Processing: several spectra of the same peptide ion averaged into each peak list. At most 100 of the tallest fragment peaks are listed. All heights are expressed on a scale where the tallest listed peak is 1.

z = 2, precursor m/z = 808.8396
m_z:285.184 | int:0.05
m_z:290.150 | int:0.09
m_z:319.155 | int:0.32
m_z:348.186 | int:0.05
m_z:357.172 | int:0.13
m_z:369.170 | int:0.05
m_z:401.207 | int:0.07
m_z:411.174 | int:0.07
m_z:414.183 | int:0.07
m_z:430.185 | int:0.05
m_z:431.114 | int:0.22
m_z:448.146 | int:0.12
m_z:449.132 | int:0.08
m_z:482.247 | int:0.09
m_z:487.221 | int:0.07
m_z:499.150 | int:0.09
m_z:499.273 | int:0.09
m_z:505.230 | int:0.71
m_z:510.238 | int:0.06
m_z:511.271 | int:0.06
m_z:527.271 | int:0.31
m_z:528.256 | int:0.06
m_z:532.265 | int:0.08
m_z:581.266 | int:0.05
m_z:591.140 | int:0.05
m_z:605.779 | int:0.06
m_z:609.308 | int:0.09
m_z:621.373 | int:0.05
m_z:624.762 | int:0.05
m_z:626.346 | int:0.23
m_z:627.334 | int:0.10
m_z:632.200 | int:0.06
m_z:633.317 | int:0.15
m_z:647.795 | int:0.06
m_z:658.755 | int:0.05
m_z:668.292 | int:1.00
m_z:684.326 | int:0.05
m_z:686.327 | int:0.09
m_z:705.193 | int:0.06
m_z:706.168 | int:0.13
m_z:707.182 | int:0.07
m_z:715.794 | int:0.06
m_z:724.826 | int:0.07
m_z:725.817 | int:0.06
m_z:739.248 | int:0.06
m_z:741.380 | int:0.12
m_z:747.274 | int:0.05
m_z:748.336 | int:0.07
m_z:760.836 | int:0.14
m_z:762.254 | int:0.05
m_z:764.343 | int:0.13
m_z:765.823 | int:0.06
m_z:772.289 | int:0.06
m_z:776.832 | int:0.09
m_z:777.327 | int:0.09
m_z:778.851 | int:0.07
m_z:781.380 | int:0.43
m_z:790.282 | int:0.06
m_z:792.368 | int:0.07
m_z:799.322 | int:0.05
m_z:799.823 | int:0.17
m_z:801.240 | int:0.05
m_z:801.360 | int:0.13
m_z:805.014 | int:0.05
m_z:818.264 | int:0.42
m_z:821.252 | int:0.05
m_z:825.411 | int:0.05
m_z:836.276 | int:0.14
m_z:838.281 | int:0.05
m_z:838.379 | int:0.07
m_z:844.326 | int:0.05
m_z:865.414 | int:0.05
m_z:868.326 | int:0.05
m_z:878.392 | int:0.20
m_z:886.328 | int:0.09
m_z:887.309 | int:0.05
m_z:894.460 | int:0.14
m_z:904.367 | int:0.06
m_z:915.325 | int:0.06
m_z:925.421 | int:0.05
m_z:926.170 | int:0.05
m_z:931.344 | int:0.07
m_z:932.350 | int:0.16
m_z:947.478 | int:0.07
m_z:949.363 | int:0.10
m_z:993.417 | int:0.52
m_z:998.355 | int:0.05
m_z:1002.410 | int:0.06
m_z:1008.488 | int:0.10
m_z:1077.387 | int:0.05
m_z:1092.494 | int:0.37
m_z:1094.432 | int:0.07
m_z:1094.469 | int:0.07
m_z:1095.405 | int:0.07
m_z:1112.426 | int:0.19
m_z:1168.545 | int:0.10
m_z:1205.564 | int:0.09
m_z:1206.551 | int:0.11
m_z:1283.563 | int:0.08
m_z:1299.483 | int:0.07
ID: EGM[Oxidation]DC[Carbamidomethyl]NLLYWN[Deamidated]GK, high, 99%
Modifications: oxidation on M3, carbamidomethylation on C5 and deamidation on N11; Formula: C69H101N17O24S2; Calculated monoisotopic mass: 1615.6647 Da; Bond coverage: 9 of 12; Order taken from the database: E1-G2, N11-K13
Ions assigned: 319.155 = y3+, 505.230 = y4+, 668.292 = y5+, 781.380 = y6+, 894.460 = y7+, 1008.488 = y8+, 1168.545 = y9+, 1283.563 = y10+, 715.794 = y11++, 449.132 = b4+, 836.276 = b7+, 949.363 = b8+, 1112.426 = b9+, 487.221 = y4-H2O+, 764.343 = y6-NH3+, 431.114 = b4-H2O+, 591.140 = b5-H2O+, 705.193 = b6-H2O+, 706.168 = b6-NH3+, 772.289 = b7-CH4SO+, 818.264 = b7-H2O+, 931.344 = b8-H2O+, 932.350 = b8-NH3+, 1094.432 = b9-H2O+, 1095.405 = b9-NH3+, 776.832 = precursor-CH4SO++, 799.823 = precursor-H2O++, 707.182 = b6-NH3+ 13C, 777.327 = precursor-CH4SO++ 13C

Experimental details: The specimen is from Zea mays. Fragmentation type: CID.